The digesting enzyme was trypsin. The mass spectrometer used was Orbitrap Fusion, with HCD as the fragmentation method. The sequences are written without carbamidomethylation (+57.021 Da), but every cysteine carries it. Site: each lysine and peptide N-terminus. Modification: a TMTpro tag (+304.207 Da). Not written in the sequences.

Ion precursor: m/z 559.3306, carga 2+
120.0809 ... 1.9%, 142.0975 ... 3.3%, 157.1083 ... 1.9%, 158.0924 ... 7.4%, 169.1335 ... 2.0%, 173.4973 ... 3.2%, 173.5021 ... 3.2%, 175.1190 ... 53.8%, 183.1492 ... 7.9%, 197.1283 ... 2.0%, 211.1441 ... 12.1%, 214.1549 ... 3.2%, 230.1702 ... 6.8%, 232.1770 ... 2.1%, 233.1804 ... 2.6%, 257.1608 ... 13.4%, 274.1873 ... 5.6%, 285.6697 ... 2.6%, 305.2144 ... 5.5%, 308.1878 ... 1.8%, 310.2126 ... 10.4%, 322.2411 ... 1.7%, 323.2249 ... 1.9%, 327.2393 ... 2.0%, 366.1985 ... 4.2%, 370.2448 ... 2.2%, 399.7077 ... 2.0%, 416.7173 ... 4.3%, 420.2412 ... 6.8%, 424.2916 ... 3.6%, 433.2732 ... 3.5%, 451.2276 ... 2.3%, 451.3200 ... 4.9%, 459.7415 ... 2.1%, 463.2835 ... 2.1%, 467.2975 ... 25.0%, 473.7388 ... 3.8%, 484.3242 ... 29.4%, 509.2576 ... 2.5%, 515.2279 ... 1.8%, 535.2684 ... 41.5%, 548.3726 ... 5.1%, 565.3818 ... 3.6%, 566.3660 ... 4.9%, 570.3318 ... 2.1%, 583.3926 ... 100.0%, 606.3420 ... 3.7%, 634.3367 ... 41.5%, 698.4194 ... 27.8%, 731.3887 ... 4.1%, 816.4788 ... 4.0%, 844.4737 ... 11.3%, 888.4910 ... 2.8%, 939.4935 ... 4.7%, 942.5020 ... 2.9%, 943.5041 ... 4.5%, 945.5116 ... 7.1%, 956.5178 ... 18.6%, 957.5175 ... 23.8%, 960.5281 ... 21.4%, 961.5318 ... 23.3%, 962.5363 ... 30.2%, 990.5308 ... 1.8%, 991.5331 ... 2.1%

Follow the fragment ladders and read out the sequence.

Precursor m/z 559.3306, charge 2+, neutral mass 1116.647 Da.

The y series goes from the C-terminus, and its starting value is water plus a proton (19.018):
y1 175.1190: +156.1012 = R
y2 274.1873: +99.0683 = V
y4 484.3242: +210.1369 = maybe L/I + P; order not shown
y5 583.3926: +99.0684 = V
y6 698.4194: +115.0268 = D
Mass difference, last y ion to MH+: 419.23 = D with the terminal +304.21

b-ion ladder, read starting at the N-terminus, from a single proton (1.007):
b1 420.2412: +419.2339 = D with the terminal +304.21
b2 535.2684: +115.0272 = D
b3 634.3367: +99.0683 = V
b4 731.3887: +97.0520 = P
b5 844.4737: +113.0850 = L/I
The gap from the last b ion to the whole peptide (MH+, less water) is 255.17, which corresponds to maybe R + V; order not shown

Assigned peptide DDVPLVR, theoretical mass 1116.646 Da. These steps cannot tell L from I.

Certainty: 99%
Matched peaks: y1 = 175.1190 | y2 = 274.1873 | y4 = 484.3242 | y5 = 583.3926 | y6 = 698.4194 | b1 = 420.2412 | b2 = 535.2684 | b3 = 634.3367 | b4 = 731.3887 | b5 = 844.4737 | y1-H2O = 157.1083 | y1-NH3 = 158.0924 | y2-NH3 = 257.1608 | y3-NH3 = 370.2448 | y4-NH3 = 467.2975 | y5-NH3 = 566.3660 | a3 = 606.3420 | a5 = 816.4788 | int VP-CO = 169.1335 | int PL-CO = 183.1492 | int VP = 197.1283 | int PL = 211.1441 | int VPL = 310.2126 | cleaved tag = 305.2144